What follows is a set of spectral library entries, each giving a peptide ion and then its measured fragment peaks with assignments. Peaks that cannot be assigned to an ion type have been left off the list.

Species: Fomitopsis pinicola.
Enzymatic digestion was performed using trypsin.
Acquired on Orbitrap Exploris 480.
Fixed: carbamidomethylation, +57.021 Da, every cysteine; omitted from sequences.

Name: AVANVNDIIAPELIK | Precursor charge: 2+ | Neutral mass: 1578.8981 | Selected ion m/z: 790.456
129.102 = 6 y1-H2O+
130.086 = 5 y1-NH3+
143.118 = 67 a2+
147.113 = 15 y1+
158.092 = 7 internal-AN-CO
171.113 = 68 b2+
186.087 = 45 internal-AN
186.123 = 17 internal-NV-CO
214.119 = 12 internal-NV
227.102 = 11 internal-PE
230.078 = 5 internal-ND
242.150 = 20 b3+
260.197 = 13 y2+
285.155 = 24 internal-VAN
298.140 = 7 internal-APE
328.199 = 6 a4+
329.144 = 9 internal-VND
339.166 = 12 b4-NH3+
340.187 = 24 internal-PEL
343.163 = 12 internal-NDI
356.192 = 41 b4+
373.281 = 14 y3+
384.224 = 4 internal-VANV
411.224 = 15 internal-IAPE
427.266 = 8 a5+
438.235 = 14 b5-NH3+
443.189 = 7 internal-NVND
453.271 = 13 internal-PELI
455.262 = 23 b5+
599.376 = 100 y5+
667.307 = 4 b7-NH3+
670.413 = 71 y6+
684.330 = 4 b7+
780.387 = 5 b8-NH3+
783.497 = 70 y7+
896.577 = 25 y8+
1011.607 = 31 y9+
1108.616 = 9 y10-NH3+
1125.650 = 87 y10+
1224.711 = 22 y11+
1338.760 = 11 y12+
1409.803 = 10 y13+
Match confidence: confident

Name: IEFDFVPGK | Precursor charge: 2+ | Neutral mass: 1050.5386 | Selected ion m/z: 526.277
120.081 = 54 immonium F
129.102 = 14 y1-H2O+
147.113 = 8 y1+
204.134 = 12 y2+
215.139 = 43 a2+
235.110 = 5 internal-FD-CO
243.133 = 24 b2+
263.102 = 13 internal-FD
301.187 = 100 y3+
400.256 = 6 y4+
410.169 = 13 internal-FDF
809.422 = 15 y7+
Match confidence: confident

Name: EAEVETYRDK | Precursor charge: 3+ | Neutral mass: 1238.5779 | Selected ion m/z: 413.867
129.102 = 55 y1-H2O+
130.087 = 26 y1-NH3+
136.075 = 33 immonium Y
147.113 = 42 y1+
173.092 = 41 a2+
183.077 = 62 b2-H2O+
201.088 = 23 b2+
201.124 = 88 internal-EV-CO
211.108 = 25 internal-EV-H2O
229.118 = 28 internal-EV
262.141 = 8 y2+
291.155 = 9 y4++
312.120 = 13 b3-H2O+
332.677 = 9 y5-H2O++
341.680 = 40 y5++
397.195 = 100 y6-H2O++
400.232 = 8 y3-H2O+
406.201 = 52 y6++
418.242 = 22 y3+
455.737 = 37 y7++
511.253 = 65 y8-H2O++
520.255 = 10 y8++
563.297 = 8 y4-H2O+
564.280 = 7 y4-NH3+
581.305 = 47 y4+
682.353 = 85 y5+
793.387 = 16 y6-H2O+
811.395 = 82 y6+
910.462 = 7 y7+
Match confidence: confident